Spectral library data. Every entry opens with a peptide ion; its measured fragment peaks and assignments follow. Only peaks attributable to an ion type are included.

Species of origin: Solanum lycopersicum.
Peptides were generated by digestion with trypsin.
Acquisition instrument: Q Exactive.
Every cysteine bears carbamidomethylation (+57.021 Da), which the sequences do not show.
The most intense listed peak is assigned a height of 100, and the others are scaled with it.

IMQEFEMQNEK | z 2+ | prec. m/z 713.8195
(120.0808,49) "immonium F"; (129.1023,50) "y1-H2O"; (130.0867,12) "y1-NH3";
(147.1129,33) "y1"; (217.1366,100) "a2"; (245.1319,16) "b2";
(258.1085,17) "int. QE"; (260.1069,40) "int. MQ"; (277.1196,20) "int. EF";
(390.1984,18) "y3"; (501.2344,19) "y4-NH3"; (518.2588,12) "y4";
(582.7556,52) "y9-H2O++"; (649.2986,62) "b5"; (778.3434,36) "b6";
(925.4069,63) "y7"; (1054.4540,59) "y8"; (1182.5098,44) "y9"
Match probability: 99%

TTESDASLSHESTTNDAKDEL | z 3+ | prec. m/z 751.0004
(110.0714,21) "immonium H"; (132.1012,6) "y1"; (141.0662,6) "int. AS-H2O";
(159.0765,12) "int. AS"; (175.1078,100) "a2"; (185.0920,79) "b2-H2O";
(200.1396,13) "int. AK"; (201.1246,13) "int. SL"; (203.1025,99) "b2";
(217.0827,9) "int. ES"; (231.0986,13) "int. TE"; (243.1331,7) "y2-H2O";
(245.0775,9) "int. DE"; (314.1359,22) "b3-H2O"; (315.1661,10) "int. DAK";
(504.2676,28) "y4"; (575.3047,26) "y5"; (690.3275,8) "y6";
(823.8864,9) "y15++"; (824.3898,12) "y15++ isotope"; (859.3953,9) "y16++";
(960.4235,30) "y18++"; (1015.9394,9) "y19-H2O++"; (1024.9504,27) "y19++";
(1093.4960,25) "y10"; (1204.5439,10) "y11-H2O"; (1222.5315,11) "y11";
(1359.5975,9) "y12"
Match probability: 99%

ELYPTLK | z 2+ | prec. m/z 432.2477
(129.1024,14) "y1-H2O"; (130.0862,12) "y1-NH3"; (136.0758,100) "immonium Y";
(147.1129,15) "y1"; (171.1124,6) "int. PT-CO"; (181.0965,10) "int. PT-H2O";
(199.1075,6) "int. PT"; (215.1389,19) "a2"; (229.6520,5) "y4++";
(242.1858,2) "y2-H2O"; (243.1341,2) "b2"; (260.1963,16) "y2";
(261.1253,2) "int. YP"; (343.2335,2) "y3-H2O"; (361.2463,6) "y3";
(362.1729,2) "int. YPT"; (440.2852,7) "y4-H2O"; (458.2964,28) "y4";
(603.3494,2) "y5-H2O"; (621.3649,9) "y5"
Match probability: 99%